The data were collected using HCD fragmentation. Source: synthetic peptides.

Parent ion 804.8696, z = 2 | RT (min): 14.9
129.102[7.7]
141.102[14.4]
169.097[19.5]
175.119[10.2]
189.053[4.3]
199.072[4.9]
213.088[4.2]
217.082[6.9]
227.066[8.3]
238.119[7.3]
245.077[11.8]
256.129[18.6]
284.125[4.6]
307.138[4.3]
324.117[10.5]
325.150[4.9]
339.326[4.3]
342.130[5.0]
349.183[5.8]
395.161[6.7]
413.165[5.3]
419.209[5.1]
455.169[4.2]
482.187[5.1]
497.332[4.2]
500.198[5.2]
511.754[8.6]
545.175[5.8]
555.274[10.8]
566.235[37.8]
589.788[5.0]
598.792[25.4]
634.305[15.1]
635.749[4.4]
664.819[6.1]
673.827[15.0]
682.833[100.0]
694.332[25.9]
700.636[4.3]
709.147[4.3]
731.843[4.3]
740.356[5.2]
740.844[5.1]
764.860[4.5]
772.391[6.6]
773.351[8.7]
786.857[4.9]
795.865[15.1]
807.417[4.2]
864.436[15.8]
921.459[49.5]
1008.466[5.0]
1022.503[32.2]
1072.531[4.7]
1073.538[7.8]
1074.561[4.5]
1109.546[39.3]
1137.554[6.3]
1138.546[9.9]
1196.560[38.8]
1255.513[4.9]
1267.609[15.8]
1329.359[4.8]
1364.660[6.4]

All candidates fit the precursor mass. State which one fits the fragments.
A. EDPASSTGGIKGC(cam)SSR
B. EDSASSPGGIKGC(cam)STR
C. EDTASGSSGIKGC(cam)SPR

Answer: A

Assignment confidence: 0.99
Peak labels:
internal PA-CO: 141.10
internal PA: 169.10
y1: 175.12
internal DP: 213.09
a2: 217.08
b2-H2O: 227.07
internal PAS-H2O: 238.12
b2: 245.08
internal PAS: 256.13
internal DPA: 284.13
b3-H2O: 324.12
b3: 342.13
y3: 349.18
b4-H2O: 395.16
b4: 413.17
b5-H2O: 482.19
b5: 500.20
y10(2+): 511.75
y11(2+): 555.27
y5: 566.24
y12-H2O(2+): 589.79
y12(2+): 598.79
y13(2+): 634.31
y14-H2O(2+): 673.83
y14(2+): 682.83
y6: 694.33
y15-NH3(2+): 731.84
y15(2+): 740.36
parent-H2O(2+): 795.87
y7: 807.42
y8: 864.44
y9: 921.46
y10: 1022.50
y11: 1109.55
y12: 1196.56
y13: 1267.61
y14: 1364.66